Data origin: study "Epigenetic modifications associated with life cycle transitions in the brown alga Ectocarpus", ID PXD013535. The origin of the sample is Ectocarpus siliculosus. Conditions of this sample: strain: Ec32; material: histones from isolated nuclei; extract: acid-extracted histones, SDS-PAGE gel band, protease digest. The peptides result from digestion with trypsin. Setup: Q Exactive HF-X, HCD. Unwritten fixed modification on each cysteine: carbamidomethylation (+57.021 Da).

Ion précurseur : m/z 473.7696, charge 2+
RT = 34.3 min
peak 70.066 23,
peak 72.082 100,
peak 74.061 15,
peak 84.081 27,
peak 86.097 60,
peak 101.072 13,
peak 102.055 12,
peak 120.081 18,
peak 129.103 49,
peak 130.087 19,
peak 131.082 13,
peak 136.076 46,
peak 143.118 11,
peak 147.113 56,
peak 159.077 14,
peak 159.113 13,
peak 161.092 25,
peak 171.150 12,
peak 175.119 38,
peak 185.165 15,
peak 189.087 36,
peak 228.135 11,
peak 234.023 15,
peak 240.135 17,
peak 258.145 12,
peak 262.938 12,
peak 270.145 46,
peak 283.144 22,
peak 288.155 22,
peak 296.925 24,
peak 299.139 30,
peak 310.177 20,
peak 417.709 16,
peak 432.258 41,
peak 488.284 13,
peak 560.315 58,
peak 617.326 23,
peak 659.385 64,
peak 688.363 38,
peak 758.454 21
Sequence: TSVVQGLSR
Confidence: 0.99
Modified residues: none
Elemental formula: C39H71N13O14
Theoretical neutral mass: 945.5243 Da
Mass error: +0.3 ppm
Share of listed intensity explained: 49%
Bond coverage: 5 of 8
Organism: Ectocarpus siliculosus
Neutral mass: 945.525 Da
Peak annotations: 175.119 is y1, 432.258 is y4, 560.315 is y5, 659.385 is y6, 758.454 is y7, 189.087 is b2, 288.155 is b3, 270.145 is b3-H2O, 74.061 is a1, 161.092 is a2, 228.135 is int(VQ), 72.082 is imm. V, 86.097 is imm. L/I, 101.072 is imm. Q
Probable second peptide in the scan: ASVAEAIER/2 at m/z 473.25, with 159.077 is b2, 258.145 is b3, 488.284 is y4, 617.326 is y5, 688.363 is y6